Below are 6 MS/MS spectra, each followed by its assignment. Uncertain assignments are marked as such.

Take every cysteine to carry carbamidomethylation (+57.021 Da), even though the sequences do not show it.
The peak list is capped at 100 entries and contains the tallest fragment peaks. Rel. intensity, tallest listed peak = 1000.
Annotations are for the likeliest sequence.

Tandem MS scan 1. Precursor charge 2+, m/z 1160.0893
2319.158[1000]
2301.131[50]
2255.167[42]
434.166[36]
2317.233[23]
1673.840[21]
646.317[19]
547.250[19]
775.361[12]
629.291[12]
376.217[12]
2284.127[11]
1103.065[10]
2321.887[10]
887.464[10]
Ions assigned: none made
Best hit: not identified

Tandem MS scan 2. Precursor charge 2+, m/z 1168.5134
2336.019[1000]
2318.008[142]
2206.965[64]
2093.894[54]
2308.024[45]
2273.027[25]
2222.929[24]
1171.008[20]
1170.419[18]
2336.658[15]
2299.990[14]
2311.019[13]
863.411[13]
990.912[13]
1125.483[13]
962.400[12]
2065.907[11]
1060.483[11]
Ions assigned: none made
Best hit: not identified

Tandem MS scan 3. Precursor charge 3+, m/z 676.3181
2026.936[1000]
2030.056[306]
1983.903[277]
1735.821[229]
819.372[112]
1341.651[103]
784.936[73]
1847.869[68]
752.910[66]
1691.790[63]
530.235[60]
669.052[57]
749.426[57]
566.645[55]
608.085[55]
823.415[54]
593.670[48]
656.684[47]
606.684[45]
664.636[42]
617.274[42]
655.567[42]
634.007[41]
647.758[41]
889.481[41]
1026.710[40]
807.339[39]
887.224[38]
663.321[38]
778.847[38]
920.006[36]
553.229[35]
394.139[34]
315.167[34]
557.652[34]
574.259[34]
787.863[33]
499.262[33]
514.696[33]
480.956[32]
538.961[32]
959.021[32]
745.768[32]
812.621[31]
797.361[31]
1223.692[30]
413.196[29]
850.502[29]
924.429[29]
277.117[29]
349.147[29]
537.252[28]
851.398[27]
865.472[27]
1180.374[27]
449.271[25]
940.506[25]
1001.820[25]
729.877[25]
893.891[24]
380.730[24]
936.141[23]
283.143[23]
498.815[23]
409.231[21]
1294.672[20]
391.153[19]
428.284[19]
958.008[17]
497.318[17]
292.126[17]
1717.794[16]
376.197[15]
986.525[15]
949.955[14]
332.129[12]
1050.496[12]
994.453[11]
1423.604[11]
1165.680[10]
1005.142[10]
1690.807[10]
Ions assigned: none made
Best hit: unassigned

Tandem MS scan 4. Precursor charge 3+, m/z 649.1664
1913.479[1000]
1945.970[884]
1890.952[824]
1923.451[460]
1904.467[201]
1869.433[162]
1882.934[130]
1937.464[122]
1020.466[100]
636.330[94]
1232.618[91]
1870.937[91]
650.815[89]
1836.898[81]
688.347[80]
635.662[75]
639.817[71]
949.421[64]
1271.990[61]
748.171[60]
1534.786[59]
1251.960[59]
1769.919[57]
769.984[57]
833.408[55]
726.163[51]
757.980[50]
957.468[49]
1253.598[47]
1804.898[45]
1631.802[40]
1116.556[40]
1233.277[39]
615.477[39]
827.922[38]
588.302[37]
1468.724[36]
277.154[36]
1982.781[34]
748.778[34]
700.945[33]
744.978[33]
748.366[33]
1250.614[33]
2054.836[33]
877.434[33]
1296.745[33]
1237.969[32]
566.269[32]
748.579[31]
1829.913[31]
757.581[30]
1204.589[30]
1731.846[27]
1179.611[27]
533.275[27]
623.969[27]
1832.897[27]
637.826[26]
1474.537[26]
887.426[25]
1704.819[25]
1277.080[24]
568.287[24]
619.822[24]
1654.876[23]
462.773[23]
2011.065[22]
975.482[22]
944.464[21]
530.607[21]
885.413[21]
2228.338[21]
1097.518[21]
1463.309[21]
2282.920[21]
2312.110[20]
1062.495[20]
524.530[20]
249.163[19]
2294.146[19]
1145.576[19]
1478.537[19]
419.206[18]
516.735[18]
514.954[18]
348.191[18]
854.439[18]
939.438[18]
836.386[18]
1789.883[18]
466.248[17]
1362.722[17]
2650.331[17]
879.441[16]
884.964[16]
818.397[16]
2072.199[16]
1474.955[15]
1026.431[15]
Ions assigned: none made
Best hit: none found

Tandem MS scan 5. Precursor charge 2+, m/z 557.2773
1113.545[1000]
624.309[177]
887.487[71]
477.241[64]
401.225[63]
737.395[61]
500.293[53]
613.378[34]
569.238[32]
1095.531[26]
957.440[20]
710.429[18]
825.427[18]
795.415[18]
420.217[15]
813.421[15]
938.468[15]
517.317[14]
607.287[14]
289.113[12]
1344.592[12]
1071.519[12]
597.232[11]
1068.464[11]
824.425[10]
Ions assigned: none made
Best hit: not identified

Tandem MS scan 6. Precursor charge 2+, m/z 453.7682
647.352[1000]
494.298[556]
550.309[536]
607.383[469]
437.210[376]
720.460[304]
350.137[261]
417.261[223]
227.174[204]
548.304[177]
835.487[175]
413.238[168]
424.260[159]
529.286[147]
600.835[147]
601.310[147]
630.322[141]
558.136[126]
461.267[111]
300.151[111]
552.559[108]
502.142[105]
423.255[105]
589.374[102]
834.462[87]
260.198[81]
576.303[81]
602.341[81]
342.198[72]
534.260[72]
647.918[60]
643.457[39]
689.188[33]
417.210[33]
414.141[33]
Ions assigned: 260.20: y2 +LK; 423.26: y3 +Y; 494.30: y4 +A; 607.38: y5 +I; 720.46: y6 +L; 835.49: y7 +D; 300.15: b3 +ADL; 413.24: b4 +I; 647.35: b6 +AY; 227.17: internal LI; 342.20: internal DLI
Best hit: ADLIAYLK
Confidence: very likely, 95%
Mods: none; From protein: Cytochrome c, somatic (Cycs, P62897)

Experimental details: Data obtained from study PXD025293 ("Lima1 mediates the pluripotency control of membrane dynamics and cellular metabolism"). Sample from Mus musculus. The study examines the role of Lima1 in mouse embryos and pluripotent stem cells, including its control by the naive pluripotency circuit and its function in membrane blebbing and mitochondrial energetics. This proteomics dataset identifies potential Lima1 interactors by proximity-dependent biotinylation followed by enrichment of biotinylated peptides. Enzymatic digestion was performed using trypsin. The mass spectrometer used for acquisition was timsTOF Pro. Fragment peaks have been charge-reduced to 1+ wherever their charge could be determined.